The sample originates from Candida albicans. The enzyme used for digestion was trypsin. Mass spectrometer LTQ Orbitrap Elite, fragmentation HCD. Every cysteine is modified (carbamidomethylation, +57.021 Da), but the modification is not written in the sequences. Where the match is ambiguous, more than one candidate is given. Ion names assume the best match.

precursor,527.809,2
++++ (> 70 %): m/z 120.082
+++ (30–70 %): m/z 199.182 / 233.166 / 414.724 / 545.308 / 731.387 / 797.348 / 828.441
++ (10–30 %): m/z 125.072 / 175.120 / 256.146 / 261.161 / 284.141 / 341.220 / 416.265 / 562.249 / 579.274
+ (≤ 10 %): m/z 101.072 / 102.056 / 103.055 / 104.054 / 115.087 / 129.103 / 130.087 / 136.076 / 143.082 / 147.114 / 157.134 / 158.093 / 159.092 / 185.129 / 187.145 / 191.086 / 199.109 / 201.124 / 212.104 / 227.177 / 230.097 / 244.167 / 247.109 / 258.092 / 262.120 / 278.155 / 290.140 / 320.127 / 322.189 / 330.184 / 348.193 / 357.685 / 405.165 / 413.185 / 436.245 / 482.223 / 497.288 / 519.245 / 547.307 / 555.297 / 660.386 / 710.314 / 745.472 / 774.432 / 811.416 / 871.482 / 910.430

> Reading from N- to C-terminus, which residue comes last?
R, arginine.

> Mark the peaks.
175.12  y1 +R
416.27  y4 +GLA
545.31  y5 +E
731.39  y6 +W
828.44  y7 +P
414.72  y7++
227.18  b2 +II
158.09  y1-NH3
357.69  y6-NH3++
811.42  y7-NH3
199.18  a2
413.19  internal-PWE
102.06  imm. E
159.09  imm. W

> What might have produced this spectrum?
1) IIPWEGLAR (confidence 0.99)

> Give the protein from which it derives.
V-type proton ATPase subunit H (VMA13, A0A1D8PSX0), residues 26 to 34.

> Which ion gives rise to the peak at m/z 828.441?
Ion: y7. m/z: 828.441. Corresponds to the last 7 residues (PWEGLAR), charge 1+.

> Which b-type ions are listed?
b2.

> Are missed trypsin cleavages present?
Missed sites: 0.